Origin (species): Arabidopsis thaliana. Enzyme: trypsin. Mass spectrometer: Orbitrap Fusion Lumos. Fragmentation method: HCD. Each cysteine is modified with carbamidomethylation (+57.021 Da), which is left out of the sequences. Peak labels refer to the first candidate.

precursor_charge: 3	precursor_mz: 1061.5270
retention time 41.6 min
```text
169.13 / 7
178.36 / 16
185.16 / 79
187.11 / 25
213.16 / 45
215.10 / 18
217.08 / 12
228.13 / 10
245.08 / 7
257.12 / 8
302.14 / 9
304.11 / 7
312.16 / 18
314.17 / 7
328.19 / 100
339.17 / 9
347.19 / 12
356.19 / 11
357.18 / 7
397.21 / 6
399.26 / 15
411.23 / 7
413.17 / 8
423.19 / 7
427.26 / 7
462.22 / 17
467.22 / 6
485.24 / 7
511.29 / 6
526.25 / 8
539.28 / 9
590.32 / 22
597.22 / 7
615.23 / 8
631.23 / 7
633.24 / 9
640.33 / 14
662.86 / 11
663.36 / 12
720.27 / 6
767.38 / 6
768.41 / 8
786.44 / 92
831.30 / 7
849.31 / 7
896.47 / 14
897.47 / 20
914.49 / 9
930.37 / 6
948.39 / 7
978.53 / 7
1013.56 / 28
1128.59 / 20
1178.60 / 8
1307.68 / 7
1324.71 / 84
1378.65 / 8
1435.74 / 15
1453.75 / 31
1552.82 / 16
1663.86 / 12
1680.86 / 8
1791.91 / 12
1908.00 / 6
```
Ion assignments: 185.16 a2, 187.11 internal VS, 213.16 b2, 215.10 internal VD, 217.08 internal SE, 228.13 internal VQ, 245.08 internal DE, 257.12 internal QQ, 302.14 internal DVS, 304.11 internal SES, 312.16 internal PVD, 314.17 internal VDV, 328.19 b3, 347.19 y3, 356.19 internal VQQ, 399.26 a4, 411.23 internal PVDV, 427.26 b4, 462.22 y4, 485.24 internal EVQQ, 511.29 internal PVKDA, 539.28 internal PVDVQ, 590.32 y5, 640.33 internal PVKDAE, 662.86 y12^2+, 663.36 y12^2+ M+1, 786.44 y7, 896.47 y8-H2O, 897.47 y8-NH3, 914.49 y8, 1013.56 y9, 1128.59 y10, 1307.68 y12-NH3, 1324.71 y12, 1378.65 y25^2+, 1435.74 y13-H2O, 1453.75 y13, 1552.82 y14, 1663.86 y15-NH3, 1680.86 y15, 1791.91 y16-NH3, 1908.00 y17
Candidate: IVDVSESTDEAEVQQVEPVDVQPVKDAEK 99%
Mods: none; Formula: C135H220N34O54; Monoisotopic mass: 3181.5514 Da; Explained intensity: 84%; Backbone bonds with an ion: 15 of 28; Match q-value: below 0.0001